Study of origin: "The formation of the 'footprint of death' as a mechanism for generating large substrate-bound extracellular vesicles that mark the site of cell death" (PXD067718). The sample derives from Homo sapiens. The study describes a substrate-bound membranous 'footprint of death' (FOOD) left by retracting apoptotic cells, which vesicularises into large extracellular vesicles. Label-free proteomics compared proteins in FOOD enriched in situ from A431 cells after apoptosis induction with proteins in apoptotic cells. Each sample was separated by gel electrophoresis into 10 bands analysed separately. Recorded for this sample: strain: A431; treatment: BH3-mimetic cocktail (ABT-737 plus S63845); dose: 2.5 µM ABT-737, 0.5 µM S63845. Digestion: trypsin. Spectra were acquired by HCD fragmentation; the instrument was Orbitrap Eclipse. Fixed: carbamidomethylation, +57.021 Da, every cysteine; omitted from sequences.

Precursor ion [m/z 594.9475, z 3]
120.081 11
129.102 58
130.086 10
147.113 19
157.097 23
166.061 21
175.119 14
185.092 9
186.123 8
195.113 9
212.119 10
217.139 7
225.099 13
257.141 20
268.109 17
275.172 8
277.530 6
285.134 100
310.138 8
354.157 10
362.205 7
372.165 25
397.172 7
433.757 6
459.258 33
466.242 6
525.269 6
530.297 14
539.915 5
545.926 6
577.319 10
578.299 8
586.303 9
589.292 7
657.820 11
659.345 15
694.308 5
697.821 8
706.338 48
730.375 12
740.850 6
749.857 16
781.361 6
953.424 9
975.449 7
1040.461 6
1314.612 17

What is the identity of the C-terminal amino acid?
Residue: lysine (K).

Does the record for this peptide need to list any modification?
Nope.

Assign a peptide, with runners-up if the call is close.
FHSPPDKDEAEAPSQK
Probability correct: 0.99

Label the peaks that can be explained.
immonium F 120.081
y(1)-H2O 129.102
y(1)-NH3 130.086
y(1) 147.113
int SP-CO 157.097
int SP 185.092
int PP 195.113
int HS 225.099
a(2) 257.141
y(2) 275.172
b(2) 285.134
b(3)-H2O 354.157
y(3) 362.205
b(3) 372.165
int SPPD 397.172
y(4) 459.258
y(5) 530.297
y(15) 3+ 545.926
y(12) 2+ 657.820
y(6) 659.345
y(13)-NH3 2+ 697.821
y(13) 2+ 706.338
y(7) 730.375
y(14)-H2O 2+ 740.850
y(14) 2+ 749.857
y(12) 1314.612